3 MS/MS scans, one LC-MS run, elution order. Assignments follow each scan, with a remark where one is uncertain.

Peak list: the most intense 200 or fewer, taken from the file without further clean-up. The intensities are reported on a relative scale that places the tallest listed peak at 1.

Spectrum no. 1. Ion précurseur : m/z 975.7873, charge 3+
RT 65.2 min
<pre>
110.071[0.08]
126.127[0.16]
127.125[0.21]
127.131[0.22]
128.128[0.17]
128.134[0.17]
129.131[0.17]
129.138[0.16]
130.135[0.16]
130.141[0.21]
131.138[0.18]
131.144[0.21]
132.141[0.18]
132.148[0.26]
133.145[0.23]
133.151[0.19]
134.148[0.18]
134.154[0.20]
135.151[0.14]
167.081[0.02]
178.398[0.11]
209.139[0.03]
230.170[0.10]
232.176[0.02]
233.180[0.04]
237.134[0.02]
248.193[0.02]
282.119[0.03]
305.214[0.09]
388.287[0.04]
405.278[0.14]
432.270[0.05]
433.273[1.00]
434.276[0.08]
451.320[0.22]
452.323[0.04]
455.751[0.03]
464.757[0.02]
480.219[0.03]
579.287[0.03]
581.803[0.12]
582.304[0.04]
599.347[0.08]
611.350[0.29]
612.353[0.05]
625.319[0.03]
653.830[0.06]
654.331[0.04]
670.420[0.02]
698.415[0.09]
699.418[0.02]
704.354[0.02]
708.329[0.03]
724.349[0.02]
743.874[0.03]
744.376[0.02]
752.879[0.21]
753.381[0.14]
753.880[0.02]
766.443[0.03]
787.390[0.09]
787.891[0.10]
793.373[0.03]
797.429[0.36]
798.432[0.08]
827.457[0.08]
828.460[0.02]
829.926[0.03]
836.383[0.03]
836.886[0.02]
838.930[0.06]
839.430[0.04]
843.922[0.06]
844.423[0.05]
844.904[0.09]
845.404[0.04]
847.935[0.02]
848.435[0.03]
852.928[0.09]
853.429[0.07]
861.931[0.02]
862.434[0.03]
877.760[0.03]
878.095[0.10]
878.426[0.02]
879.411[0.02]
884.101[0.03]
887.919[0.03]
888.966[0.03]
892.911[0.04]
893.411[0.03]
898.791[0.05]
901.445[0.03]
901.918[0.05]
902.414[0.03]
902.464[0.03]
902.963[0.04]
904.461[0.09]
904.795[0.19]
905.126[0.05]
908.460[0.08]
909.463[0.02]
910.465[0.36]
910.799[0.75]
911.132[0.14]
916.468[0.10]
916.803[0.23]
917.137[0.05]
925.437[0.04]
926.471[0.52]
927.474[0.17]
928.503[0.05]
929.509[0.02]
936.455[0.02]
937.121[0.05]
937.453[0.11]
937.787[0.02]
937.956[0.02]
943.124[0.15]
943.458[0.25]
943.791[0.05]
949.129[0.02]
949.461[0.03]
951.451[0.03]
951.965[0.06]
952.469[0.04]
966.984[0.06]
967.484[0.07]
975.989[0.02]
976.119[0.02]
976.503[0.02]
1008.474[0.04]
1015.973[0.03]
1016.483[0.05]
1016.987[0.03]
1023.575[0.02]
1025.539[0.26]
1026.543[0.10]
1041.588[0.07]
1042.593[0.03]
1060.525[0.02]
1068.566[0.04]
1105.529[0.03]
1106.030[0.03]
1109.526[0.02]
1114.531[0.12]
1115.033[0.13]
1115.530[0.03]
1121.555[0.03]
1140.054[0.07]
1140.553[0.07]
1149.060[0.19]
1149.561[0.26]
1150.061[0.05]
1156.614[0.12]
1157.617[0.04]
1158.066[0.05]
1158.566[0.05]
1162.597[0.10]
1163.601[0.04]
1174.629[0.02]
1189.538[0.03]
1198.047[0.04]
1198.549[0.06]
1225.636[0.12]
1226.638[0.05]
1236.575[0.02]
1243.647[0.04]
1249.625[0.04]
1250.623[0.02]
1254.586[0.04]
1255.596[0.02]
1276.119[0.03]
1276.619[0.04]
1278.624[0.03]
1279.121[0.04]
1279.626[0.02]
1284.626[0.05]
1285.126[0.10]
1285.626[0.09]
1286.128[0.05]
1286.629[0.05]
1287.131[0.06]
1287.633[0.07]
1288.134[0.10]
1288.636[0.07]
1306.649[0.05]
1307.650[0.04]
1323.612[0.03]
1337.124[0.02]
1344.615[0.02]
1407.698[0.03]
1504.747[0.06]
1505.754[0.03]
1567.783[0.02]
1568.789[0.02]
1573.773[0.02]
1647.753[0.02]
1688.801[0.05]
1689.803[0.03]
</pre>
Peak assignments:
y1 +K[+304.2071]	451.32
y2 +C[+57.0215]	611.35
y3 +W	797.43
y4 +E	926.47
y5 +V	1025.54
y6 +H	1162.60
y6 2+	581.80
y7 +S	1249.63
y7 2+	625.32
y8 +G	1306.65
y8 2+	653.83
y9 +T	1407.70
y9 2+	704.35
y10 +P	1504.75
y10 2+	752.88
y11 2+ +S[+79.9663]	836.38
b1 +[+304.2071]-Q	433.27
b5	925.44
b8 +TLD	1254.59
y4-H2O	908.46
y10-H2O 2+	743.87
y11-H3PO4	1573.77
y11-H3PO4 2+	787.39
y12-H3PO4	1688.80
y12-H3PO4 2+	844.90
y13-H3PO4 2+	901.45
y14-H3PO4 2+	951.97
y15-H3PO4 2+	1016.48
y18-H3PO4 2+	1198.05
b3-H3PO4	599.35
b4-H3PO4	698.42
b5-H3PO4	827.46
b6-H3PO4	928.50
b6-H2O	1008.47
b7-H3PO4	1041.59
b7-H2O	1121.56
b8-H3PO4	1156.61
b8-H2O	1236.58
b9-H3PO4	1323.61
b14-H3PO4 2+	901.92
b15-H3PO4 2+	951.45
b16-H3PO4 2+	1015.97
a1	405.28
prec-H3PO4 3+	943.12
HV-CO internal	209.14
HV internal	237.13
GSH internal	282.12
PTGSH internal	480.22
PTGSHV internal	579.29
imm(H)	110.07
cleaved tag	305.21
reporter ion	126.13
reporter ion	127.13
reporter ion	127.13
reporter ion	128.13
reporter ion	128.13
reporter ion	129.13
reporter ion	129.14
reporter ion	130.14
reporter ion	130.14
reporter ion	131.14
reporter ion	131.14
reporter ion	132.14
reporter ion	132.15
reporter ion	133.15
reporter ion	133.15
reporter ion	134.15
reporter ion	134.15
reporter ion	135.15
b1 13C	434.28
y1 13C	452.32
y6 2+ 13C	582.30
y2 13C	612.35
y8 2+ 13C	654.33
b4-H3PO4 13C	699.42
y10-H2O 2+ 13C	744.38
y10 2+ 13C	753.38
y10 2+ 13C2	753.88
y11-H3PO4 2+ 13C	787.89
y3 13C	798.43
b5-H3PO4 13C	828.46
y11 2+ 13C	836.89
y12-H3PO4 2+ 13C	845.40
b14-H3PO4 2+ 13C	902.41
y4-H2O 13C	909.46
y4 13C	927.47
b6-H3PO4 13C	929.51
prec-H3PO4 3+ 13C	943.46
prec-H3PO4 3+ 13C2	943.79
y14-H3PO4 2+ 13C	952.47
y15-H3PO4 2+ 13C	1016.99
y5 13C	1026.54
b7-H3PO4 13C	1042.59
b8-H3PO4 13C	1157.62
y6 13C	1163.60
y18-H3PO4 2+ 13C	1198.55
y7 13C	1250.62
b8 13C	1255.60
y8 13C	1307.65
y10 13C	1505.75
y12-H3PO4 13C	1689.80
Putative peptide: [+304.2071]-QPS[+79.9663]VETLDS[+79.9663]PTGSHVEWC[+57.0215]K[+304.2071] (0.99)

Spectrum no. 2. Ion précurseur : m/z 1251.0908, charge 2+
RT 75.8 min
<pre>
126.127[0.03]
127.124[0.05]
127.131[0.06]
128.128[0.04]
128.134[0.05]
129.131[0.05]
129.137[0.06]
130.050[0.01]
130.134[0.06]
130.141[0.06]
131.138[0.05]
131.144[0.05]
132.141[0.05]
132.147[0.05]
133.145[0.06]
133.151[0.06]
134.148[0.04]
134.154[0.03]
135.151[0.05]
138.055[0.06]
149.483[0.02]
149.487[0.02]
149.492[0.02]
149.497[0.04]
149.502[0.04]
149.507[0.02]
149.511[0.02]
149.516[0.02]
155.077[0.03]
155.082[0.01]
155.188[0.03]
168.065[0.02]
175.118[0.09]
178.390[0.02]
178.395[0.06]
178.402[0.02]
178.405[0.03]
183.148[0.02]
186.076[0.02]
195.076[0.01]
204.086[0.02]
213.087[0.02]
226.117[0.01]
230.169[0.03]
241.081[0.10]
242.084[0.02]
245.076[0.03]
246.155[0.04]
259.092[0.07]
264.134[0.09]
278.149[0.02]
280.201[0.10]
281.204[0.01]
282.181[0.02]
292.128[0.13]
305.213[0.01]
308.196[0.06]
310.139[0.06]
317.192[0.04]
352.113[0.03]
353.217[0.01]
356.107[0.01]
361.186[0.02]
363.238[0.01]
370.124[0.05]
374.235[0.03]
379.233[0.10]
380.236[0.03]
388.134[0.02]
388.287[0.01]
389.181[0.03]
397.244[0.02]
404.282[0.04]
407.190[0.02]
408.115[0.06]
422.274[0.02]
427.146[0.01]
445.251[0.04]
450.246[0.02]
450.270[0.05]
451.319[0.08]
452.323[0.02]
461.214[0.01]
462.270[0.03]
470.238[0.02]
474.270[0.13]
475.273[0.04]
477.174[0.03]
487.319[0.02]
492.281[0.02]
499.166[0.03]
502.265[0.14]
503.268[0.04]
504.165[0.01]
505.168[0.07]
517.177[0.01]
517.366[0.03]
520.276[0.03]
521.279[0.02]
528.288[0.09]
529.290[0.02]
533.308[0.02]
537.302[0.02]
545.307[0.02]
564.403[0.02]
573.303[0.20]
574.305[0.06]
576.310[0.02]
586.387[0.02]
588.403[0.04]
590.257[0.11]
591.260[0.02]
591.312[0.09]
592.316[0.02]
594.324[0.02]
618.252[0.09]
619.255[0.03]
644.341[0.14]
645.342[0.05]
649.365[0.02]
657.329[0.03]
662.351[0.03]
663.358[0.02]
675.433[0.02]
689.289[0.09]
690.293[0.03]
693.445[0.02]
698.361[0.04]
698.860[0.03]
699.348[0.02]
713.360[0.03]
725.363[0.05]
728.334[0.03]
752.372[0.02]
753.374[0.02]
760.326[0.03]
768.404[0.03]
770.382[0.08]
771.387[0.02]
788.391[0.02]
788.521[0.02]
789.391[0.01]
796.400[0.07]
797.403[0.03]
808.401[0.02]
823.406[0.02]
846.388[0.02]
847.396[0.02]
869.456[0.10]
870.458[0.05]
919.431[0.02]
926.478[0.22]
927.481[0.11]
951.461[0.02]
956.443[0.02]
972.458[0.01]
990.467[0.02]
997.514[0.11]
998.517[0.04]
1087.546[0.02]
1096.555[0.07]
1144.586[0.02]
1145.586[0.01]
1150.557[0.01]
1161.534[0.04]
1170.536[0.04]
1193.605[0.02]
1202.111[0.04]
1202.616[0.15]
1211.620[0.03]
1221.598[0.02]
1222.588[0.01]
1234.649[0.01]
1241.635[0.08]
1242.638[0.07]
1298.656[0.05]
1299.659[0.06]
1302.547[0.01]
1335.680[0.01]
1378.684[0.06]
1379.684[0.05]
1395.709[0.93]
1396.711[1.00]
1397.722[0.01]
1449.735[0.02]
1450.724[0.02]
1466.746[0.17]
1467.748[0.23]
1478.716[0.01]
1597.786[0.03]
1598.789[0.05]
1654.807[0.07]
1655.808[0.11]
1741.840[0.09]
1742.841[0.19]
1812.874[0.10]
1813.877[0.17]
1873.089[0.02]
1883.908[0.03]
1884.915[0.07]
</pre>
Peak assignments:
y1 +R	175.12
y2 +A	246.16
y3 +A	317.19
y4 +Q	445.25
y5 +Q	573.30
y6 +A	644.34
y8 +PQ	869.46
y9 +G	926.48
y10 +A	997.51
y11 +F	1144.59
y12 +P	1241.64
y13 +G	1298.66
y14 +P	1395.71
y14 2+	698.36
y15 +A	1466.75
y16 +M	1597.79
y17 +G	1654.81
y18 +S	1741.84
y19 +A	1812.87
y20 +A	1883.91
b3 +[+42.0106]-ST[+79.9663]P	408.12
b4 +P	505.17
b5 +L	618.25
b6 +A	689.29
b7 +A	760.33
y14-NH3	1378.68
y15-NH3 2+	725.36
y23-NH3 2+	1087.55
b2-H3PO4	213.09
b3-H3PO4	310.14
b4-H3PO4	407.19
b5-H3PO4	520.28
b6-H3PO4	591.31
b7-H3PO4	662.35
a4	477.17
a5	590.26
PG internal	155.08
PQ internal	226.12
PLA internal	282.18
PPL internal	308.20
PLAA internal	353.22
PPLA internal	379.23
PPLAA internal	450.27
PGPFA internal	470.24
PPLAAS internal	537.30
reporter ion	126.13
reporter ion	127.12
reporter ion	127.13
reporter ion	128.13
reporter ion	128.13
reporter ion	129.13
reporter ion	129.14
reporter ion	130.13
reporter ion	130.14
reporter ion	131.14
reporter ion	131.14
reporter ion	132.14
reporter ion	132.15
reporter ion	133.15
reporter ion	133.15
reporter ion	134.15
reporter ion	134.15
reporter ion	135.15
PPLA internal 13C	380.24
b5-H3PO4 13C	521.28
y5 13C	574.31
a5 13C	591.26
b6-H3PO4 13C	592.32
b5 13C	619.26
y6 13C	645.34
b7-H3PO4 13C	663.36
b6 13C	690.29
y14 2+ 13C	698.86
y8 13C	870.46
y9 13C	927.48
y10 13C	998.52
y11 13C	1145.59
y12 13C	1242.64
y13 13C	1299.66
y14-NH3 13C	1379.68
y14 13C	1396.71
y14 13C2	1397.72
y15 13C	1467.75
y16 13C	1598.79
y17 13C	1655.81
y18 13C	1742.84
y19 13C	1813.88
Putative peptide: [+42.0106]-ST[+79.9663]PPLAASGMAPGPFAGPQAQQAAR (0.80); or [+42.0106]-S[+79.9663]TPPLAASGMAPGPFAGPQAQQAAR (0.15)
The doubt is over which residue is modified.

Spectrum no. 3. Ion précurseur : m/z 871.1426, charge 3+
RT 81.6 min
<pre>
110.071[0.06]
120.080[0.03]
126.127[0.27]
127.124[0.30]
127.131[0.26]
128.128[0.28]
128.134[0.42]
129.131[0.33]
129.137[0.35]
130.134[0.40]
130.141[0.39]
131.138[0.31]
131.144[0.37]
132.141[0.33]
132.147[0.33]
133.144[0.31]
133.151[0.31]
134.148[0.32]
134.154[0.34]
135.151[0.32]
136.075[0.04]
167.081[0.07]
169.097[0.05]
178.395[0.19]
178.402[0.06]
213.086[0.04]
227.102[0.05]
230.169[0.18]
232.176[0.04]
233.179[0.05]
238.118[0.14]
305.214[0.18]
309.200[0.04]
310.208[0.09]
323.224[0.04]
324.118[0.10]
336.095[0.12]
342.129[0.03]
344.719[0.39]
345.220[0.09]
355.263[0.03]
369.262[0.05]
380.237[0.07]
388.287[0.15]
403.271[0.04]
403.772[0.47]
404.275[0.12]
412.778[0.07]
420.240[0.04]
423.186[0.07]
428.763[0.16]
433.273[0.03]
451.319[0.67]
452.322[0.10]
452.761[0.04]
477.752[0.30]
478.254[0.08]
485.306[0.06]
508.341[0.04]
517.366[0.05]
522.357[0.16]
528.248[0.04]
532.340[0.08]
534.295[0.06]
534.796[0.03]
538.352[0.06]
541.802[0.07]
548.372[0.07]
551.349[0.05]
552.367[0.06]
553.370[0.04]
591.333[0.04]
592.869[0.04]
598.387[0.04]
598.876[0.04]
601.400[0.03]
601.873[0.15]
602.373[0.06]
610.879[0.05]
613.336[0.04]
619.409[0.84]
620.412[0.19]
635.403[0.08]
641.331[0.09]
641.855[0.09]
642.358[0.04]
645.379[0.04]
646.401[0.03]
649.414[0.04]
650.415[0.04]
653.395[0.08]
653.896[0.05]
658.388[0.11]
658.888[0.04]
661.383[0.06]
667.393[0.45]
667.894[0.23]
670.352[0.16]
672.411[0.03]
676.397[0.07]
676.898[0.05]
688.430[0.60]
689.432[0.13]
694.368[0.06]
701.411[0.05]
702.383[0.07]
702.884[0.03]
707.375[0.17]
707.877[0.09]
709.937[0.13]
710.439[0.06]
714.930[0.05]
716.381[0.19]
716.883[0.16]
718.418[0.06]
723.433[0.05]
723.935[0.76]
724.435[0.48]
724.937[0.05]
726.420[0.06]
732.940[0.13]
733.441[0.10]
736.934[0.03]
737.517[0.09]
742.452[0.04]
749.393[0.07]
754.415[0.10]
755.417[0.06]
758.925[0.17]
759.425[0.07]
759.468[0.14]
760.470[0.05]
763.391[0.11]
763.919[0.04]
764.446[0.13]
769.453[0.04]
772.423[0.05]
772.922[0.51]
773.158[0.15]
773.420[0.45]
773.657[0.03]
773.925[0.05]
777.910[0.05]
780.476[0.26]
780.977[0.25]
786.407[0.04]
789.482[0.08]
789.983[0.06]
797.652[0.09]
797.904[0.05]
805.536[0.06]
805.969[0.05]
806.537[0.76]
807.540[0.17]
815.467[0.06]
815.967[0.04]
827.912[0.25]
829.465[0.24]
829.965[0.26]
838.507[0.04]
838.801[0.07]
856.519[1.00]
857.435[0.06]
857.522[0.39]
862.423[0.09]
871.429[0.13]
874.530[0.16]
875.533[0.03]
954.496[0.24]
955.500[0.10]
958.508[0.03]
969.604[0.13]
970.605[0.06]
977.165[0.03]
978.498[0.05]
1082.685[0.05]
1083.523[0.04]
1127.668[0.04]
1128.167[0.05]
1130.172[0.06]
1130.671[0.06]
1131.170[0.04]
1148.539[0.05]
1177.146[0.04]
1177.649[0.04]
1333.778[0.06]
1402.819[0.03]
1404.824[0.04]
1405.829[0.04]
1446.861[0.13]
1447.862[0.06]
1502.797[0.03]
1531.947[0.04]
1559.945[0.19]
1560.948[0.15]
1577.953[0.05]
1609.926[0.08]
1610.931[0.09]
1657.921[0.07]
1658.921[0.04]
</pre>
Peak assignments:
y1 +K[+304.2071]	451.32
y2 +A	522.36
y3 +P	619.41
y3 2+	310.21
y4 +S[+79.9663]	786.41
y6 +PA	954.50
y6 2+	477.75
y7 2+ +L	534.30
b1 +[+304.2071]-K[+304.2071]	737.52
b1 2+	369.26
b2 2+ +S[+79.9663]	452.76
b7 2+	716.38
b8 2+ +L	772.92
b9 +L	1657.92
b9 2+	829.47
y3-H2O	601.40
y4-H3PO4	688.43
y4-H3PO4 2+	344.72
y5-H3PO4	759.47
y5-H3PO4 2+	380.24
y6-H3PO4	856.52
y6-H3PO4 2+	428.76
y7-H3PO4	969.60
y7-H3PO4 2+	485.31
y8-H3PO4	1082.69
y13-H3PO4	1609.93
b2-H3PO4	806.54
b2-H3PO4 2+	403.77
b5-H3PO4 2+	551.35
b5-H2O 2+	591.33
b6-H3PO4 2+	601.87
b6-H2O 2+	641.86
b7-H3PO4	1333.78
b7-H3PO4 2+	667.39
b7-H2O 2+	707.38
b8-H3PO4	1446.86
b8-H3PO4 2+	723.94
b8-H2O 2+	763.92
b9-H3PO4	1559.95
b9-H3PO4 2+	780.48
PA internal	169.10
PAS[+79.9663] internal	336.10
PPTTM internal	528.25
PPTTML internal	641.33
cleaved tag	305.21
reporter ion	126.13
reporter ion	127.12
reporter ion	127.13
reporter ion	128.13
reporter ion	128.13
reporter ion	129.13
reporter ion	129.14
reporter ion	130.13
reporter ion	130.14
reporter ion	131.14
reporter ion	131.14
reporter ion	132.14
reporter ion	132.15
reporter ion	133.14
reporter ion	133.15
reporter ion	134.15
reporter ion	134.15
reporter ion	135.15
y4-H3PO4 2+ 13C	345.22
b2-H3PO4 2+ 13C	404.28
y1 13C	452.32
y6 2+ 13C	478.25
y7 2+ 13C	534.80
b6-H3PO4 2+ 13C	602.37
y3 13C	620.41
b6-H2O 2+ 13C	642.36
b7-H3PO4 2+ 13C	667.89
y4-H3PO4 13C	689.43
b7-H2O 2+ 13C	707.88
b7 2+ 13C	716.88
b8-H3PO4 2+ 13C	724.44
b8-H3PO4 2+ 13C2	724.94
y5-H3PO4 13C	760.47
b8 2+ 13C	773.42
b8 2+ 13C2	773.93
b9-H3PO4 2+ 13C	780.98
b2-H3PO4 13C	807.54
b9 2+ 13C	829.97
y6-H3PO4 13C	857.52
y6 13C	955.50
y7-H3PO4 13C	970.61
b8-H3PO4 13C	1447.86
b9-H3PO4 13C	1560.95
y13-H3PO4 13C	1610.93
b9 13C	1658.92
Putative peptide: [+304.2071]-K[+304.2071]S[+79.9663]PPTTMLLPAS[+79.9663]PAK[+304.2071] (0.99)

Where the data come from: Biological source: Homo sapiens. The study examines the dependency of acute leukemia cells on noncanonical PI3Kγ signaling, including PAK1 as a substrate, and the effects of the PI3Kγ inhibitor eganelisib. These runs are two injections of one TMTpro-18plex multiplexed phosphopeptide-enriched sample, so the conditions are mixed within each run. Urea lysis, reduction/alkylation, LysC/trypsin digestion, TMTpro-18plex labelling, Fe-NTA phosphopeptide enrichment (mini-phos), StageTip desalting; nanoLC on Accucore C18 column, Orbitrap Fusion Lumos with FAIMSpro, high-resolution MS2. The sample: extract: phosphopeptide enrichment (Fe-NTA). Peptides were generated by digestion with trypsin. The peptide ions were fragmented by HCD; the mass spectrometer was Orbitrap Fusion Lumos.